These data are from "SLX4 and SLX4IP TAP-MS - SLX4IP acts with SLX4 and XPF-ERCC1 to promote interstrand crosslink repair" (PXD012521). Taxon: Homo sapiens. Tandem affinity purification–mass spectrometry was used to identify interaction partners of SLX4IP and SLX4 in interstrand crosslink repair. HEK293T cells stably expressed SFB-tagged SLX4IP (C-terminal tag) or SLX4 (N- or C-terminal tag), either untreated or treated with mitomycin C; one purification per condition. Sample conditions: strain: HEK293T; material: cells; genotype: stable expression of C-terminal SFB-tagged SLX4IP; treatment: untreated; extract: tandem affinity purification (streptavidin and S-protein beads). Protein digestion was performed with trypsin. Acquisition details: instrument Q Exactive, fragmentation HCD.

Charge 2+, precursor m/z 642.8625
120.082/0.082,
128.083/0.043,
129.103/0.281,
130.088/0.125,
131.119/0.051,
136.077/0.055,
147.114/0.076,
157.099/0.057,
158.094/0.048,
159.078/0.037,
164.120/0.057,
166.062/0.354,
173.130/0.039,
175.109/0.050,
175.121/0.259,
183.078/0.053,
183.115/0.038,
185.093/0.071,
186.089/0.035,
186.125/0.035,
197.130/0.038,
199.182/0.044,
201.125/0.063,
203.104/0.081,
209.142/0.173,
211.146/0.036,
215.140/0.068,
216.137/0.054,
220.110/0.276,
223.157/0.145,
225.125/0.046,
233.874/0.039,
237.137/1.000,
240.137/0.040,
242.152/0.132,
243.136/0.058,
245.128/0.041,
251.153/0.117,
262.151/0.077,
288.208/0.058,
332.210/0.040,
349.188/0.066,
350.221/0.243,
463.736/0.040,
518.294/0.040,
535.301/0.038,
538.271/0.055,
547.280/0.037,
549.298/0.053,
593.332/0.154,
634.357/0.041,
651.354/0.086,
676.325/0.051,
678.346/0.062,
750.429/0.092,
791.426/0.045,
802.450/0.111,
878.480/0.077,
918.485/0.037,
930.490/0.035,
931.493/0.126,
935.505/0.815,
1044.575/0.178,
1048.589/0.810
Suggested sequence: VHIGQVIM(+31.99)SIR - highly likely
PTMs: dioxidation on M8
Chemical formula: C55H97N17O16S
Monoisotopic mass: 1283.7020 Da
Bond coverage: 9 of 10
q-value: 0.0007
Precursor neutral mass: 1283.710 Da
Order not shown by the fragments: M8-S9
Fragment ions: b2 = 237.137, y8 = 935.505, y9 = 1048.589, y1 = 175.121, b3 = 350.221, a2 = 209.142, y10(2+) = 593.332, internal-HI-CO = 223.157, internal-HI = 251.153, y6 = 750.429, y5 = 651.354, y7 = 878.480, internal-SI = 201.125, y2 = 288.208, y4 = 538.271, y1-NH3 = 158.094, b6 = 634.357, b3-H2O = 332.210, internal-SI-CO = 173.130, internal-SI-H2O = 183.115, b5 = 535.301, b10-NH3(2+) = 547.280, y8-NH3 = 918.485, internal-GQ = 186.089